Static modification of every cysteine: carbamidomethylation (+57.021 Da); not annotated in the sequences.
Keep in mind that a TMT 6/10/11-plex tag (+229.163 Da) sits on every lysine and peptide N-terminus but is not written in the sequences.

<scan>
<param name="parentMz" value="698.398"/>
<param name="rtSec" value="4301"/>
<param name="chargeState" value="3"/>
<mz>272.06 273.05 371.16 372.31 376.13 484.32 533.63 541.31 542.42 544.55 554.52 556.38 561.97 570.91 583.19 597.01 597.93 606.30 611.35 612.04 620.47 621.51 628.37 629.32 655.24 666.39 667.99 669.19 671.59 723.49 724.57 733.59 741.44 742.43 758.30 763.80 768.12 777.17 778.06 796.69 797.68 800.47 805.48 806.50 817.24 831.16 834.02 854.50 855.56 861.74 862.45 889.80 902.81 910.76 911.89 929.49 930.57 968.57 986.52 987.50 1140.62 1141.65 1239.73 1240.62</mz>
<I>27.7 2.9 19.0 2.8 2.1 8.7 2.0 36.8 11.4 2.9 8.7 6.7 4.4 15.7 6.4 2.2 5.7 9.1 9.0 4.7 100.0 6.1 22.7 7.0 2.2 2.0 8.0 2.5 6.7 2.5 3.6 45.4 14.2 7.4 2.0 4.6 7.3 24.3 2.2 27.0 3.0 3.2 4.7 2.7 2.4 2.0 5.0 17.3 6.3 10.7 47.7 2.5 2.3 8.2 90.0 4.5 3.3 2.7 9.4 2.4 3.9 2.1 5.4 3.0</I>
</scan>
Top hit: NLVDEEGPGVLLSGLVPR (confidence 99%)
PTMs: only the fixed ones | Molecular formula: C90[13C]4H158N23[15N]O29 | Calculated monoisotopic mass: 2092.1731 Da | Explained intensity: 83% | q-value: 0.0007
Fragment ions: 620.47 = b10(2+); 911.89 = b16(2+); 862.45 = b15(2+); 733.59 = b12(2+); 541.31 = y5; 272.06 = y2; 796.69 = b14-H2O(2+); 777.17 = b13(2+); 628.37 = y6; 371.16 = y3; 854.50 = y8; 570.91 = b9(2+); 741.44 = y7; 542.42 = y5+i; 986.52 = b7; 611.35 = y6-NH3 or b10-H2O(2+); 484.32 = y4; 554.52 = y11(2+); 667.99 = b11-H2O(2+); 742.43 = y7+i; 629.32 = y6+i; 556.38 = b3; 855.56 = y8+i; 1239.73 = b10; 805.48 = b14(2+); 929.49 = b6; 1140.62 = b9; 930.57 = b6+i; 800.47 = b5; 1240.62 = b10+i; 372.31 = y3+i; 723.49 = y7-H2O; 987.50 = b7+i; 1141.65 = b9+i

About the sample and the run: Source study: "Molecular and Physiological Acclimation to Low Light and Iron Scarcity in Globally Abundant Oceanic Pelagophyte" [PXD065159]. Species: Pelagomonas calceolata. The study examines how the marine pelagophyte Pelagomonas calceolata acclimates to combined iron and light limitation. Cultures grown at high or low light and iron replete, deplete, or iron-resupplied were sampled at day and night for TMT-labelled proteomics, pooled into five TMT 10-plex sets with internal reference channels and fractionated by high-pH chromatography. The enzyme used for digestion was trypsin. The fragmentation method was CID, and the measurements were made on LTQ Orbitrap Velos. Fragment masses are of low resolution, good to about 0.5 m/z.